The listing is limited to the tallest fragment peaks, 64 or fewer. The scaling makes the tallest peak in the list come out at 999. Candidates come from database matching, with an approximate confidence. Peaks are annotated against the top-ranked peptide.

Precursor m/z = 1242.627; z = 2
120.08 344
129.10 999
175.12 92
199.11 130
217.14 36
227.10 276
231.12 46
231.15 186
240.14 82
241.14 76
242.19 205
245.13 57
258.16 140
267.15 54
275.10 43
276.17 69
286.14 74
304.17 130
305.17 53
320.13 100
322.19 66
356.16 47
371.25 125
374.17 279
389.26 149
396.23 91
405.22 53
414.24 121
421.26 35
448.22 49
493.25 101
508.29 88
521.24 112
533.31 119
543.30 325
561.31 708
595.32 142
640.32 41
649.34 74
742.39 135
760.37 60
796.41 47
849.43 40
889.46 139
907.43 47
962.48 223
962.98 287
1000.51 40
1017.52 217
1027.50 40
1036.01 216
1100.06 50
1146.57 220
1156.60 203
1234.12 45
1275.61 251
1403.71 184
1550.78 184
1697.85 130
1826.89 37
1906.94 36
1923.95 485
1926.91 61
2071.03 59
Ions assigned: y1 +R (175.12), y2 +F (322.19), y3 +V (421.26), y4 +S (508.29), y5 +S (595.32), y6 +F (742.39), y7 +F (889.46), y8 +Q (1017.52), y9 +E (1146.57), y10 +E (1275.61), y11 +K (1403.71), y12 +F (1550.78), y13 +F (1697.85), y13 2+ (849.43), y14 +E (1826.89), y15 +P (1923.95), y15 2+ (962.48), y16 +F (2071.03), y16 2+ (1036.01), y17 2+ +K (1100.06), y18 2+ +I (1156.60), b3 +GDI (286.14), b4 +K (414.24), b5 +F (561.31), y2-NH3 (305.17), y8-NH3 (1000.51), y16-NH3 2+ (1027.50), b4-H2O (396.23), b5-H2O (543.30), a5 (533.31), parent-NH3 2+ (1234.12), int. PE-CO (199.11), int. FP-CO (217.14), int. PE (227.10), int. IK (242.19), int. FP (245.13), int. KF (276.17), int. FPE-H2O (356.16), int. FPE (374.17), int. IKF (389.26), int. FKE (405.22), int. FPEF (521.24), int. PEFFK (649.34), Imm-F (120.08), y15 2+ isotope (962.98)
Sequence: GDIKFPEFFKEEQFFSSVFR
Estimated confidence: 0.99
Also possible: none found
Modified residues: none
Chemical formula: C120H166N26O32
Calculated mass: 2483.2161 Da
Backbone bonds with an ion: 18 of 19
Protein: tRNA wybutosine-synthesizing protein 5 (TYW5, A2RUC4)
Position in protein: 130-149
Stretches of unproven order: G1-D2

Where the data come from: Derived from Homo sapiens. For digestion, trypsin was used. Fragmentation was done with HCD.